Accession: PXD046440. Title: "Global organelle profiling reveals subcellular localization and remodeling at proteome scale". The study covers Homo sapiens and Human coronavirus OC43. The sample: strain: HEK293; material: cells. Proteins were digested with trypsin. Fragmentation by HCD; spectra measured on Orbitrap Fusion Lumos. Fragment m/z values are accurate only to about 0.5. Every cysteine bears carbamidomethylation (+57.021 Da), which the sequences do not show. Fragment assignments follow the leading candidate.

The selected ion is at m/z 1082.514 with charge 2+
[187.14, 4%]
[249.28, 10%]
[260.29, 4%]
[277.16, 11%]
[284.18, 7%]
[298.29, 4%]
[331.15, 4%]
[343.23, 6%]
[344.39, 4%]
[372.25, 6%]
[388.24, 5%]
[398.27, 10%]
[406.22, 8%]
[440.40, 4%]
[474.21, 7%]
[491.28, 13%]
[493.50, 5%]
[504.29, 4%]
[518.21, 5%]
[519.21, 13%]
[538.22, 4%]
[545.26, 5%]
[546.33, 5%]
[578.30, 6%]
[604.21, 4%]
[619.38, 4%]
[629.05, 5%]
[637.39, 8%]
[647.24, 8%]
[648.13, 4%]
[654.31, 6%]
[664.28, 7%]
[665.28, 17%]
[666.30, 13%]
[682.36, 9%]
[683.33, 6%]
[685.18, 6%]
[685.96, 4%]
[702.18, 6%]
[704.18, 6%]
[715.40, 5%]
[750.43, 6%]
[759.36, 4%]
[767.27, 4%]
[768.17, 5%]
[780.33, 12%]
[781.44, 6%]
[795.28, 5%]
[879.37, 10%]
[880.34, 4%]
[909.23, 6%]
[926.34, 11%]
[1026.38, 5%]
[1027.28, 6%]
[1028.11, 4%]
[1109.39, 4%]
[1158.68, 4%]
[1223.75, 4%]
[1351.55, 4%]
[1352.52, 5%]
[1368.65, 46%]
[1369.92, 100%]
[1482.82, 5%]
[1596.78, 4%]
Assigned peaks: 260.29 is y2, 331.15 is y3, 491.28 is y4, 578.30 is y5, 780.33 is y7, 879.37 is y8, 1596.78 is y14, 277.16 is b2, 682.36 is b6, 795.28 is b7, 474.21 is y4-NH3, 647.24 is y6-H2O, 1351.55 is y12-H2O, 1352.52 is y12-NH3, 406.22 is b3-H2O, 664.28 is b6-H2O, 249.28 is a2, 654.31 is a6, 665.28 is b6-NH3 or y6, 648.13 is y6-H2O+i, 781.44 is y7+i, 880.34 is y8+i
ID: IYFGSNIPN[+0.9840]MFVDSSCALK, probability 0.75; or IYFGSNIPNMFVDSSCALK selected as M+1, probability 0.05; or other, probability 0.20
Precursor neutral mass: 2163.013 Da